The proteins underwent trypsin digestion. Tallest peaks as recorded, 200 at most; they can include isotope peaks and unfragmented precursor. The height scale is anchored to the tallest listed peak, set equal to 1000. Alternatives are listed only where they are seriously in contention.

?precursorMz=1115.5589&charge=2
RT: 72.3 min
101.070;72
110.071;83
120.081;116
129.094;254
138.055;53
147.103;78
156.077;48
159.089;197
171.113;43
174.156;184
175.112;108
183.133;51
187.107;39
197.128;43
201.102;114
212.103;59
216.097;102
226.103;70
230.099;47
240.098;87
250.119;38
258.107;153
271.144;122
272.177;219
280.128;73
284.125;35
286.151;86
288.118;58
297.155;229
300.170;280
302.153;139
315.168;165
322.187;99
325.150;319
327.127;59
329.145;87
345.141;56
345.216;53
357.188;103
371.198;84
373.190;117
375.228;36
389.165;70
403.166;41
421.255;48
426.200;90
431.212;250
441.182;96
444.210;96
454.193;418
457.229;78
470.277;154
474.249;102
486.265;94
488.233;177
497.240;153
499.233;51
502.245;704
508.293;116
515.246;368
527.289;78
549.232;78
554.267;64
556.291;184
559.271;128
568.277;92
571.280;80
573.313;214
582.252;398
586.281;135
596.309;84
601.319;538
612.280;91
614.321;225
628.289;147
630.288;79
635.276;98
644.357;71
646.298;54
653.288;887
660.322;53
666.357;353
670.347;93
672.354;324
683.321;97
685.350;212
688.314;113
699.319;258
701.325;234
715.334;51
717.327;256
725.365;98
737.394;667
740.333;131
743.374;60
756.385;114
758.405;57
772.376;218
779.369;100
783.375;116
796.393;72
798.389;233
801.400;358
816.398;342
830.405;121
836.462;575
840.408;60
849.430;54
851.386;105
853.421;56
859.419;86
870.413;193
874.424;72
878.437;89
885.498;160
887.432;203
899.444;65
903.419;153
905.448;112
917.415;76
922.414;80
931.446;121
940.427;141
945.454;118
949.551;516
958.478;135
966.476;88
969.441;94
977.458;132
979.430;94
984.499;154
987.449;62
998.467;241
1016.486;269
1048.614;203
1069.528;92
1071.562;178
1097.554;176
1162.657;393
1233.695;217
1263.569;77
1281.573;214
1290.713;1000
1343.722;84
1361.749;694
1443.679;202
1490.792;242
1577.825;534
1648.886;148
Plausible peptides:
#1 (pyro)-QNVEQASEAGANVIVAGTSVFR (near certain)
Modifications: cyclisation to pyroglutamate on the N-terminus
Elemental formula: C95H152N28O34
Calculated mass: 2229.1026 Da
Mass error: +0.3 ppm
Share of listed intensity explained: 36%
Labelled peaks:
y2 322.19
y3 421.26
y6 666.36
y7 737.39
y8 836.46
y9 949.55
y10 1048.61
y11 1162.66
y12 1233.70
y13 1290.71
y14 1361.75
y15 1490.79
y16 1577.83
b3 325.15
b4 454.19
b5 582.25
b6 653.29
b13 1281.57
b6-H2O 635.28
b13-H2O 1263.57
a3 297.16
a4 426.20
internal-VA 171.11
internal-SV 187.11
internal-EQ-H2O 240.10
internal-EQ 258.11
internal-ASE 288.12
internal-EQA 329.15
internal-SEAG 345.14
imm. Q 101.07
imm. F 120.08